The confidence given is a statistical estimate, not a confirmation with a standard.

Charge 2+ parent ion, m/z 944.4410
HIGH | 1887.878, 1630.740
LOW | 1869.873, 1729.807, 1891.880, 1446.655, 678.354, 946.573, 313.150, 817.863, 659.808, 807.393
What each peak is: internal-PSGA at 313.150, y_11++ at 659.808, y_5 at 678.354, y_6 at 807.393, y_13 at 1446.655, y_15 at 1630.740, y_16 at 1729.807, precursor at 1887.878
Candidate peptides:
1. ASVPSGASTGEHEAW(kyn)ELR	0.35
2. anything else	0.65
Neutral mass: 1886.867 Da

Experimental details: Species of origin: Akkermansia muciniphila ATCC BAA-835. Recorded for this sample: strain: ATCC BAA-835; treatment: monoculture; medium: BHI base medium; material: cell pellet; time: 24 h. Cleavage enzyme: trypsin. Spectra from timsTOF Pro.